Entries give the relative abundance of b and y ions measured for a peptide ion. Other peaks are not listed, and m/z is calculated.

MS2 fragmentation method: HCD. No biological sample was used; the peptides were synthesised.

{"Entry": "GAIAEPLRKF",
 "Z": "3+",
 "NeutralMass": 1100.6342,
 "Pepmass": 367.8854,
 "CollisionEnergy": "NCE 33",
 "ms2": [[129.066, 0.11, "b2"], [166.086, 0.15, "y1"], [242.150, 0.01, "b3"], [294.181, 0.04, "y2"], [330.713, 0.49, "y5^2+"], [430.753, 0.04, "y7^2+"], [450.282, 0.11, "y3"], [563.366, 0.16, "y4"], [660.419, 1.00, "y5"], [789.462, 0.13, "y6"], [860.499, 0.21, "y7"]]}

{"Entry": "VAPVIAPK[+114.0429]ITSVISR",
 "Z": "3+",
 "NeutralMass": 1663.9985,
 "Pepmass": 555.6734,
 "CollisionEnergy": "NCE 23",
 "ms2": [[171.113, 0.28, "b2"], [375.235, 0.11, "y3"], [474.303, 0.06, "y4"], [480.318, 0.06, "b5"], [557.833, 0.39, "y9^2+"], [561.336, 0.22, "y5"], [593.351, 0.22, "y10^2+"], [649.893, 0.39, "y11^2+"], [662.383, 0.33, "y6"], [699.427, 0.11, "y12^2+"], [747.954, 1.00, "y13^2+"], [775.467, 0.11, "y7"]]}

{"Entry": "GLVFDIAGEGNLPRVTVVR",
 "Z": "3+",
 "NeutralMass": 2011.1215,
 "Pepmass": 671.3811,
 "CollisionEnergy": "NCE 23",
 "ms2": [[171.113, 0.11, "b2"], [270.181, 0.30, "b3"], [413.767, 0.04, "y7^2+"], [417.250, 0.05, "b4"], [470.309, 0.02, "y8^2+"], [527.330, 0.02, "y9^2+"], [532.277, 0.09, "b5"], [555.841, 0.13, "y10^2+"], [620.362, 0.10, "y11^2+"], [645.361, 0.14, "b6"], [648.873, 0.99, "y12^2+"], [684.391, 1.00, "y13^2+"], [716.398, 0.12, "b7"], [740.933, 0.34, "y14^2+"], [773.419, 0.01, "b8"], [798.447, 0.61, "y15^2+"], [871.981, 0.91, "y16^2+"], [902.462, 0.02, "b9"], [921.515, 0.13, "y17^2+"]]}

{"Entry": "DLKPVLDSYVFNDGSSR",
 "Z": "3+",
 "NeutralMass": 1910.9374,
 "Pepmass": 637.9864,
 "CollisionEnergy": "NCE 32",
 "ms2": [[175.119, 0.07, "y1"], [229.118, 0.05, "b2"], [262.151, 0.02, "y2"], [349.183, 0.05, "y3"], [357.213, 0.02, "b3"], [391.226, 0.02, "b7^2+"], [391.675, 0.03, "y7^2+"], [406.204, 0.46, "y4"], [434.742, 0.04, "b8^2+"], [521.231, 0.22, "y5"], [553.334, 0.11, "b5"], [635.274, 0.53, "y6"], [666.419, 0.07, "b6"], [781.445, 0.10, "b7"], [782.343, 1.00, "y7"], [868.477, 0.22, "b8"], [881.411, 0.28, "y8"], [1031.541, 0.20, "b9"], [1044.474, 0.02, "y9"], [1130.609, 0.06, "b10"]]}

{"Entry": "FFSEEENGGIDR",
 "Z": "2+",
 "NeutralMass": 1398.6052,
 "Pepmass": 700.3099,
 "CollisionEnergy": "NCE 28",
 "ms2": [[175.119, 0.07, "y1"], [290.146, 0.06, "y2"], [295.144, 0.31, "b2"], [382.176, 0.09, "b3"], [403.230, 0.02, "y3"], [460.251, 0.04, "y4"], [511.219, 0.03, "b4"], [517.273, 0.13, "y5"], [553.241, 0.04, "y10^2+"], [626.776, 0.06, "y11^2+"], [631.316, 0.23, "y6"], [640.261, 0.01, "b5"], [760.358, 0.27, "y7"], [889.401, 0.32, "y8"], [1018.444, 0.21, "y9"], [1105.476, 1.00, "y10"], [1252.544, 0.06, "y11"]]}

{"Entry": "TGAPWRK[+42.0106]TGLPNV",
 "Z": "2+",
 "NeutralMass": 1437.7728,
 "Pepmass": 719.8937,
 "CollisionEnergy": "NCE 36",
 "ms2": [[159.076, 0.19, "b2"], [230.114, 0.13, "b3"], [232.129, 0.29, "y2"], [327.166, 0.01, "b4"], [329.182, 0.99, "y3"], [420.230, 0.01, "b7^2+"], [442.266, 0.02, "y4"], [499.264, 0.03, "b9^2+"], [555.806, 0.02, "b10^2+"], [605.341, 0.01, "y10^2+"], [669.347, 0.08, "b6"], [839.452, 0.06, "b7"], [926.542, 0.03, "y8"], [940.500, 0.05, "b8"], [997.521, 0.44, "b9"], [1110.605, 1.00, "b10"], [1112.621, 0.03, "y9"], [1209.674, 0.14, "y10"], [1321.701, 0.02, "b12"]]}

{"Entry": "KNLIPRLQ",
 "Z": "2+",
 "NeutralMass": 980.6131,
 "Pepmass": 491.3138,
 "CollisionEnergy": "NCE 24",
 "ms2": [[147.076, 0.06, "y1"], [243.145, 0.10, "b2"], [260.160, 0.01, "y2"], [356.229, 0.11, "b3"], [361.737, 0.02, "b6^2+"], [416.262, 0.02, "y3"], [418.279, 0.03, "b7^2+"], [469.313, 0.29, "b4"], [513.314, 1.00, "y4"], [626.398, 0.27, "y5"], [739.482, 0.37, "y6"], [835.551, 0.02, "b7"], [853.525, 0.83, "y7"]]}

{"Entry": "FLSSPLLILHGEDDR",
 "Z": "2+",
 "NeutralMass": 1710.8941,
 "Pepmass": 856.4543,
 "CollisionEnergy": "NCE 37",
 "ms2": [[175.119, 0.73, "y1"], [261.160, 0.54, "b2"], [290.146, 0.83, "y2"], [348.192, 0.13, "b3"], [405.173, 0.13, "y3"], [534.278, 0.06, "y9^2+"], [591.237, 0.53, "y5"], [639.346, 0.05, "y11^2+"], [726.378, 0.04, "y13^2+"], [728.296, 0.83, "y6"], [841.380, 1.00, "y7"], [954.464, 0.77, "y8"], [1067.548, 0.49, "y9"], [1180.632, 0.30, "y10"], [1277.685, 0.99, "y11"], [1364.717, 0.14, "y12"], [1451.749, 0.48, "y13"]]}